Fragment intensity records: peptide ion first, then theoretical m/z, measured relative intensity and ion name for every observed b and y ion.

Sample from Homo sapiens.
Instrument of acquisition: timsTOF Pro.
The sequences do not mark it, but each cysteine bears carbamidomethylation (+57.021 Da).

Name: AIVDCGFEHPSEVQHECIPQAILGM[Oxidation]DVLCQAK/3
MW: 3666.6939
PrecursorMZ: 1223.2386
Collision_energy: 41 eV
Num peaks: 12
506.239 44 y4
718.392 24 y6
780.400 81 y14^2+
981.478 53 y17^2+
998.420 52 b17^2+
1029.446 31 b9
1037.475 11 y9
1054.962 100 b18^2+
1150.559 34 y10
1316.120 63 b23^2+
1334.681 13 y12
1388.664 53 y24^2+

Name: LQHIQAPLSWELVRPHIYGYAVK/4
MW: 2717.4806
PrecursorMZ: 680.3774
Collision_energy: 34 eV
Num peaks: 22
242.150 48 b2
246.181 48 y2
379.209 56 b3
394.724 66 b7^2+
480.282 43 y4
492.293 61 b4
494.782 47 b9^2+
620.352 25 b5
691.389 100 b6
700.366 60 y6
708.412 46 y12^2+
772.933 37 y13^2+
813.451 52 y7
865.972 56 y14^2+
901.525 50 b8
909.489 47 y15^2+
950.509 35 y8
966.031 40 y16^2+
1014.557 40 y17^2+
1047.562 21 y9
1050.075 72 y18^2+
1203.663 18 y10

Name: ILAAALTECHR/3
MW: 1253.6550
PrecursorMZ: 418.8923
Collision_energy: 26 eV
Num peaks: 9
312.178 74 y2
408.195 100 y6^2+
443.714 9 y7^2+
472.209 59 y3
479.232 56 y8^2+
601.251 51 y4
702.299 41 y5
815.383 17 y6
886.420 8 y7

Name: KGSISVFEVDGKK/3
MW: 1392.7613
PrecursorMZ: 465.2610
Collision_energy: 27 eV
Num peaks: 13
273.156 14 b3
275.208 35 y2
332.229 14 y3
386.240 25 b4
447.256 37 y4
473.272 39 b5
546.325 65 y5
572.340 100 b6
675.367 41 y6
719.409 14 b7
822.436 18 y7
848.451 12 b8
921.504 25 y8

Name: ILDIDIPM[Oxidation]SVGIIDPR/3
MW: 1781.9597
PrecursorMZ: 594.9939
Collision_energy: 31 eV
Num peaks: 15
227.175 17 b2
272.172 100 y2
342.202 30 b3
387.199 34 y3
455.286 20 b4
500.283 23 y4
550.792 65 y10^2+
570.313 35 b5
613.367 28 y5
670.388 70 y6
683.397 76 b6
769.457 38 y7
780.450 23 b7
856.489 49 y8
1100.577 17 y10

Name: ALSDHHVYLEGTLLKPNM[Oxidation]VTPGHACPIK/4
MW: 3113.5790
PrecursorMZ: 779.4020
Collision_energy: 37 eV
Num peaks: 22
260.197 60 y2
380.690 46 b7^2+
440.229 86 y8^2+
462.222 71 b8^2+
490.753 46 y9^2+
517.280 32 y4
518.764 50 b9^2+
524.246 48 b5
540.287 100 y10^2+
583.285 51 b10^2+
588.317 50 y5
661.305 23 b6
662.320 60 b12^2+
719.352 60 y13^2+
760.374 29 b7
839.942 70 y15^2+
879.451 50 y8
947.008 71 y17^2+
975.519 48 y18^2+
980.498 39 y9
1323.633 26 b12
1437.698 10 y13

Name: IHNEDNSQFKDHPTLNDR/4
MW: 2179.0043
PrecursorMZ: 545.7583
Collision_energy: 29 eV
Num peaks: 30
251.150 8 b2
290.146 14 y2
358.190 32 y6^2+
365.193 12 b3
404.189 44 y3
426.720 9 y7^2+
469.702 45 b8^2+
484.233 45 y8^2+
494.236 30 b4
517.273 43 y4
543.236 17 b9^2+
548.281 22 y9^2+
607.283 16 b10^2+
609.263 41 b5
618.321 78 y5
621.815 32 y10^2+
664.797 30 b11^2+
685.844 16 y11^2+
715.373 100 y6
723.306 18 b6
729.360 41 y12^2+
733.326 16 b12^2+
786.382 19 y13^2+
810.338 22 b7
832.377 4 b14^2+
843.895 31 y14^2+
852.432 13 y7
938.396 8 b8
965.438 26 y16^2+
967.459 8 y8

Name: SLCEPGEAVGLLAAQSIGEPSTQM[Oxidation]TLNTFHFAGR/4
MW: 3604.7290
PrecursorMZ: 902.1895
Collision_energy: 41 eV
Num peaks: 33
232.140 55 y2
303.178 92 y3
361.154 58 b3
450.246 88 y4
490.197 100 b4
531.778 79 y9^2+
582.301 10 y10^2+
587.249 42 b5
587.305 74 y5
644.271 54 b6
655.819 56 y11^2+
719.848 71 y12^2+
734.373 28 y6
770.372 48 y13^2+
773.313 33 b7
813.888 65 y14^2+
835.421 40 y7
844.351 46 b8
862.415 80 y15^2+
926.936 46 y16^2+
943.419 35 b9
949.464 27 y8
955.447 51 y17^2+
1000.440 43 b10
1011.989 91 y18^2+
1055.505 77 y19^2+
1062.548 28 y9
1113.525 51 b11
1119.534 59 y20^2+
1155.053 10 y21^2+
1190.571 10 y22^2+
1226.609 11 b12
1368.683 41 b14

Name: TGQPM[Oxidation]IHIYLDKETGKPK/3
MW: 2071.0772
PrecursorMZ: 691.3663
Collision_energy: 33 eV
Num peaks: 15
244.166 100 y2
287.135 74 b3
330.190 54 y6^2+
530.330 39 y5
589.824 56 y10^2+
714.896 69 y12^2+
771.438 12 y13^2+
771.885 24 b13^2+
781.366 13 b7
787.467 66 y7
844.956 54 y14^2+
893.482 56 y15^2+
894.450 24 b8
902.494 26 y8
1428.785 14 y12

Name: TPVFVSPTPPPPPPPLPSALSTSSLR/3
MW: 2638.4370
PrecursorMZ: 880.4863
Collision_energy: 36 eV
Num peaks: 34
298.176 23 b3
445.245 26 b4
462.267 6 y4
509.780 60 y10^2+
544.313 16 b5
563.315 3 y5
614.848 22 y12^2+
631.345 20 b6
650.347 18 y6
663.375 36 y13^2+
711.901 53 y14^2+
728.398 9 b7
760.428 48 y15^2+
763.431 11 y7
808.954 24 y16^2+
829.445 100 b8
834.468 15 y8
857.480 15 y17^2+
906.007 43 y18^2+
921.500 8 y9
926.498 13 b9
956.531 27 y19^2+
1005.057 14 y20^2+
1018.553 3 y10
1023.551 16 b10
1048.573 31 y21^2+
1120.604 7 b11
1171.641 20 y23^2+
1217.656 8 b12
1221.176 15 y24^2+
1228.690 12 y12
1325.742 11 y13
1422.795 18 y14
1519.848 15 y15

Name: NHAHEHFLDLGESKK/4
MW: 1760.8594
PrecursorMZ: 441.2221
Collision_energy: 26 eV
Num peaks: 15
252.109 65 b2
323.146 87 b3
362.240 59 y3
363.657 81 b6^2+
437.191 11 b7^2+
460.205 100 b4
491.282 68 y4
548.304 73 y5
551.247 66 b9^2+
587.317 47 y10^2+
589.248 51 b5
636.299 23 b11^2+
726.307 67 b6
776.415 79 y7
873.375 72 b7

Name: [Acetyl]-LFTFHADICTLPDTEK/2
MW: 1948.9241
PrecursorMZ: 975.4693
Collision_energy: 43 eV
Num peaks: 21
303.170 24 b2
377.203 17 y3
404.218 17 b3
492.230 3 y4
551.286 11 b4
589.283 100 y5
688.345 15 b5
702.367 22 y6
759.382 16 b6
803.415 13 y7
874.409 29 b7
963.445 16 y8
987.493 24 b8
1076.529 16 y9
1147.524 12 b9
1191.556 12 y10
1248.572 3 b10
1262.593 14 y11
1361.656 11 b11
1399.652 3 y12
1647.768 8 y14

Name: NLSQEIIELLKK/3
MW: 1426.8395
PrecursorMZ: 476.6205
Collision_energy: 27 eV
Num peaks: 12
228.134 33 b2
275.208 38 y2
372.255 28 y6^2+
388.292 17 y3
443.225 13 b4
501.376 100 y4
572.267 19 b5
600.864 31 y10^2+
630.419 45 y5
743.503 31 y6
856.587 32 y7
985.629 14 y8